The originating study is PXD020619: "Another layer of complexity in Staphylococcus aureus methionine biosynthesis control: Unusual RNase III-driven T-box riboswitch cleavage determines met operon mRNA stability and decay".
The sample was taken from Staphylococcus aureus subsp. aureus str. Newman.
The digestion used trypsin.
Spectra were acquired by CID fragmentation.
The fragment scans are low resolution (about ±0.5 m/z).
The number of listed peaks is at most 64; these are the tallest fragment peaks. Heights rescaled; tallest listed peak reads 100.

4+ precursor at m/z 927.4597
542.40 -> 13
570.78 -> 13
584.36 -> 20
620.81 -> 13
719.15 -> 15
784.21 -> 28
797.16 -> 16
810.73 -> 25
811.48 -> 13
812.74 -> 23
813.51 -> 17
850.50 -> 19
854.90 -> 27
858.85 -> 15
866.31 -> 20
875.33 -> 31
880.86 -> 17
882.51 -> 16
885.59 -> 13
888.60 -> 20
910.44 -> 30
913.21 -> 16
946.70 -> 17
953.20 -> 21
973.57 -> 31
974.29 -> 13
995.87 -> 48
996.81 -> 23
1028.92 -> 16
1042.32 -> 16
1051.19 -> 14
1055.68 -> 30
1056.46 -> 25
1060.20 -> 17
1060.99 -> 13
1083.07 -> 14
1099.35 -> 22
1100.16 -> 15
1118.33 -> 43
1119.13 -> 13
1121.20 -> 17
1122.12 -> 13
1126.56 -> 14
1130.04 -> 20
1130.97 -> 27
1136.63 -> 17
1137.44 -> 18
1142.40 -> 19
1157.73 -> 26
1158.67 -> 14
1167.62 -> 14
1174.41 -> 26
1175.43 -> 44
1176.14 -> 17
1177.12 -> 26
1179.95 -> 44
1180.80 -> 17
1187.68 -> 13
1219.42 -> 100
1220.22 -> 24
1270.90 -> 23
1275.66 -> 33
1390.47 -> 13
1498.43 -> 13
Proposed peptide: GLEIEKQETELSDDELQEAIDHSLGHLAEMVVK at M+1 [0.65] / GLEIEKQETELSDDELQ[Deamidated]EAIDHSLGHLAEMVVK [0.10]
A deamidated peptide is hard to tell from a heavier isotope of the unmodified one.
Ions assigned for the first candidate:
y16 2+	875.33
y18 2+	995.87
y19 2+	1060.20
y21 2+	1175.43
y28 3+	1055.68
b5	542.40
b10	1157.73
b15 2+	858.85
b26 3+	973.57
b8-NH3	910.44
y25 2+ or b25 2+	1390.47
b10 13C	1158.67